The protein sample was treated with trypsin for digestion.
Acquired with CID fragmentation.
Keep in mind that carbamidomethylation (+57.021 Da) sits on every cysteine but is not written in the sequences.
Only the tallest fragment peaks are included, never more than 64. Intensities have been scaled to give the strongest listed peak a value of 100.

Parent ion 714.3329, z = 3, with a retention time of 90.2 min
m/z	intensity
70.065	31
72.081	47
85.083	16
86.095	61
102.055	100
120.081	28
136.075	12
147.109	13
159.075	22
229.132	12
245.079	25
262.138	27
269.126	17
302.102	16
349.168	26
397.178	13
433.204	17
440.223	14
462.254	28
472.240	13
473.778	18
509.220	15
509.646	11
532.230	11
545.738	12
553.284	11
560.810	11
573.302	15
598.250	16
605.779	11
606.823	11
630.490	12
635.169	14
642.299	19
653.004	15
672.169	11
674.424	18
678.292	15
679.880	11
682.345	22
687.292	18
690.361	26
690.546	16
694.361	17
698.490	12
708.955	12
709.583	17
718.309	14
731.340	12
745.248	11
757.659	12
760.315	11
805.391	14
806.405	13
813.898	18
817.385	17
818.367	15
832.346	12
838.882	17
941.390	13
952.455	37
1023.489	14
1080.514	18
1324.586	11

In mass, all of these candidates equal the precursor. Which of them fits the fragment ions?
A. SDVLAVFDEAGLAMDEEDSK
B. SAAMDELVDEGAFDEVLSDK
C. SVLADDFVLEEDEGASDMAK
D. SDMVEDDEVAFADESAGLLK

B: SAAMDELVDEGAFDEVLSDK. In terms of matched b and y ions, the counts are 1 for A, 12 for B, 0 for C and 0 for D.

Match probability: 0.90
Ion assignments: Imm-V (72.081), Imm-L/I (86.095), Imm-E (102.055), Imm-F (120.081), b2 (159.075), y2 (262.138), y3 (349.168), y4 (462.254), y6 (690.361), b7 (718.309), y7 (805.391), b8 (817.385), y8 (952.455), y9 (1023.489), y10 (1080.514), y12 (1324.586)